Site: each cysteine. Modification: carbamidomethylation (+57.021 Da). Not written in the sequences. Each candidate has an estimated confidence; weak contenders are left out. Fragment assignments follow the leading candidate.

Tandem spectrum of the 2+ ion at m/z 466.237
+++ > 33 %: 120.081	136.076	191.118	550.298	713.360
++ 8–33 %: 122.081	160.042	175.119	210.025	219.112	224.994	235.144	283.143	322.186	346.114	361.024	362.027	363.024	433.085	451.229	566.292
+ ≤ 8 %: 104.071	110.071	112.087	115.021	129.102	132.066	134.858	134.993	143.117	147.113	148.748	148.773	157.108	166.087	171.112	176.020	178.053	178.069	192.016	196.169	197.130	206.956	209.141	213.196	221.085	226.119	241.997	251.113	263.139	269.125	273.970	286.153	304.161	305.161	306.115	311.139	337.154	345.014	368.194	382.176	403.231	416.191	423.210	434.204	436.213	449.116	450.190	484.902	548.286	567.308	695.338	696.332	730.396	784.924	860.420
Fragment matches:
| m/z | ion |
|---|---|
| 166.087 | y1+ +F |
| 322.186 | y2+ +R |
| 451.229 | y3+ +E |
| 550.298 | y4+ +V |
| 713.360 | y5+ +Y |
| 860.420 | y6+ +F |
| 219.112 | b2+ +AF |
| 382.176 | b3+ +Y |
| 305.161 | y2-NH3+ |
| 434.204 | y3-NH3+ |
| 696.332 | y5-NH3+ |
| 191.118 | a2+ |
| 235.144 | int YV-CO |
| 263.139 | int YV |
| 283.143 | int FY-CO |
| 286.153 | int ER |
| 311.139 | int FY |
| 548.286 | int YVER |
| 112.087 | immonium R-NH3 |
| 120.081 | immonium F |
| 136.076 | immonium Y |
Potential peptides:
  AFYVERF - very strong
PTMs: none
Calculated monoisotopic mass: 930.4600 Da
Matched intensity: 66%
Bond coverage: 6 of 6
Taxon: Homo sapiens

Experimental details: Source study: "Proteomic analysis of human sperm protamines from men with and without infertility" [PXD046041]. The biological material was derived from Homo sapiens. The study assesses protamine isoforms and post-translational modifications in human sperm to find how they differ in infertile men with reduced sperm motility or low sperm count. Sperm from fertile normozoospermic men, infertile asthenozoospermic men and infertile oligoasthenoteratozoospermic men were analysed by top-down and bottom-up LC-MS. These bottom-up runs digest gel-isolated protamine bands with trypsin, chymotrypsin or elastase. Sample details: material: sperm; extract: acid-extracted protamines, gel bands of protamine 1 and 2. Digestion enzyme: trypsin. The measurements were made on Orbitrap Fusion Lumos.